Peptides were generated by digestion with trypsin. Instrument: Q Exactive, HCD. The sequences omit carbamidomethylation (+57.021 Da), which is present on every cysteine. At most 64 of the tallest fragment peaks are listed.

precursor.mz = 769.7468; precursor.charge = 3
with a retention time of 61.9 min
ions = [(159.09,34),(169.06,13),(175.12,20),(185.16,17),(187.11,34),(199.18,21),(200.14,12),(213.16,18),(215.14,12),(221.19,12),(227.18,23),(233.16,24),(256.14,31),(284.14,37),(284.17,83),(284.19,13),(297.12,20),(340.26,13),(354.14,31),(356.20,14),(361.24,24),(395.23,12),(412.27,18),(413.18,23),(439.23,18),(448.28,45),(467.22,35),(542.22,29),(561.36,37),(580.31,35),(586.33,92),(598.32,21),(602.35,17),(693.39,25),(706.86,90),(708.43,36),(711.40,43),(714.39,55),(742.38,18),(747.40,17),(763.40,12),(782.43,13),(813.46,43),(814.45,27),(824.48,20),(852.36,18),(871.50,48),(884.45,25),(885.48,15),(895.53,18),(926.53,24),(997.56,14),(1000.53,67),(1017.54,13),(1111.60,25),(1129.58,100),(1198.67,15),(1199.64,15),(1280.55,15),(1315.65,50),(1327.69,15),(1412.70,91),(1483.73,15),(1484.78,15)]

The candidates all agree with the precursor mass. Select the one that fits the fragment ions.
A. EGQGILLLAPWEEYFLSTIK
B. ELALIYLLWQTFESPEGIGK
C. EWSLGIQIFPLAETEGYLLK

Candidate A, EGQGILLLAPWEEYFLSTIK. Series b and y, matched ions: 16 for A, 1 for B and 1 for C.

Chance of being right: 99%
What each peak is: 159.09 immonium W; 169.06 b_2-H2O; 199.18 IL-CO internal; 215.14 TI internal; 227.18 IL internal; 256.14 PW-CO internal; 284.14 PW internal; 284.19 GIL internal; 297.12 b_3-H2O; 340.26 ILL internal; 354.14 b_4-H2O; 361.24 y_3; 413.18 PWE internal; 448.28 y_4; 467.22 b_5-H2O; 542.22 PWEE internal; 561.36 y_5; 580.31 b_6-H2O; 598.32 b_6; 693.39 b_7-H2O; 706.86 y_11++; 708.43 y_6; 711.40 b_7; 742.38 y_12++; 824.48 b_8; 852.36 PWEEYF internal; 871.50 y_7; 895.53 b_9; 1000.53 y_8; 1129.58 y_9; 1315.65 y_10; 1412.70 y_11; 1483.73 y_12